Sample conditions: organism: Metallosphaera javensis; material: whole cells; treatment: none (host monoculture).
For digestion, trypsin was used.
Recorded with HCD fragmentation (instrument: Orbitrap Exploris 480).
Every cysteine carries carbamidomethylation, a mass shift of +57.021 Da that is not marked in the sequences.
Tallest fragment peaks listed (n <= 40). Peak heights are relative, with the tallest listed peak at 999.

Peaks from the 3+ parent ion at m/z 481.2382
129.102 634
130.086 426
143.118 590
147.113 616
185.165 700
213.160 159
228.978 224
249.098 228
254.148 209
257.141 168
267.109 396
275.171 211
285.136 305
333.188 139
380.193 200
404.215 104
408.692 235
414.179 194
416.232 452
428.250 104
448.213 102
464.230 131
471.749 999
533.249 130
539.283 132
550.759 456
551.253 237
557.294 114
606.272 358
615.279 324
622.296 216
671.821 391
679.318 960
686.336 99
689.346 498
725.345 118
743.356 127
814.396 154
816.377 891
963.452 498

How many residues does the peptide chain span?
The peptide is 13 residues long.

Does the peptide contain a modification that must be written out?
No, nothing to report.

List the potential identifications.
* VLEHFHGGTMTGR | 99%

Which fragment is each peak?
y7+	679.318
y8+	816.377
a2+	185.165
y9+	963.452
y10++	550.759
EH internal	267.109
y12++	671.821
y11-H2O++	606.272
y11++	615.279
HF internal	285.136
y8++	408.692
EH-H2O internal	249.098
y6+	622.296
LEH internal	380.193
EHF internal	414.179
HF-CO internal	257.141
b2+	213.160
y3+	333.188
y4+	464.230
y12+++	448.213